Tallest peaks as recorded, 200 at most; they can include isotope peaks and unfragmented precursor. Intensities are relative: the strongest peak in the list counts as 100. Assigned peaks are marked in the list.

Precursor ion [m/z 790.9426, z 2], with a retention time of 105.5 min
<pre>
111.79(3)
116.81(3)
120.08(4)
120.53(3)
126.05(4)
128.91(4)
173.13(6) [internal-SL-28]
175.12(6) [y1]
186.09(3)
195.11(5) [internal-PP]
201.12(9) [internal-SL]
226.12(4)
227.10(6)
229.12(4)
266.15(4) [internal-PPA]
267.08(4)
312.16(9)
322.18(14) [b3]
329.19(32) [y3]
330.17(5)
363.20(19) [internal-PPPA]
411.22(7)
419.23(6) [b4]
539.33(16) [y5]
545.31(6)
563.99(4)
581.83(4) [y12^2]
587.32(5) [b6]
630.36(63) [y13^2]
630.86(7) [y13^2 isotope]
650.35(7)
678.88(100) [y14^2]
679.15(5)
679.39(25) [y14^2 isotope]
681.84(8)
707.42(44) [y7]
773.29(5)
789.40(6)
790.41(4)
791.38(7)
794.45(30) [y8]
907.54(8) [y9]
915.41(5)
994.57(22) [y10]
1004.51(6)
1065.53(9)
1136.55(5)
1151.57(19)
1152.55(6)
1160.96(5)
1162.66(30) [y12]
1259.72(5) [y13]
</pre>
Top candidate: (pyro)-QLPPPASLSPAPLPGR
Posterior probability: 0.99
Other contenders: none
Molecular formula: C73H117N19O20 | Theoretical neutral mass: 1579.8722 Da | Mass error: -1.0 ppm | Backbone bonds with an ion: 10 of 15 | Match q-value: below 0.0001 | Source protein: Enterobactin synthase component F (entF, P11454) | Organism: Escherichia coli | Observed mass: 1579.871 Da | Order taken from the database: Q1-L2, P5-A6, P10-A11, P12-L13, P14-G15

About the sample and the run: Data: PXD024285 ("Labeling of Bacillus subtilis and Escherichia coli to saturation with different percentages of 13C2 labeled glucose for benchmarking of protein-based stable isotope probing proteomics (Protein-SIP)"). Organisms in this study: Escherichia coli and Bacillus subtilis subsp. subtilis 6051-HGW. Experimental condition: strain: K12; material: cells; medium: M9 minimal medium with glucose; treatment: glucose-2-13C labeling; dose: 0% 13C2 glucose (natural abundance). The enzyme used for digestion was trypsin. Recorded with HCD fragmentation (instrument: Q Exactive Plus).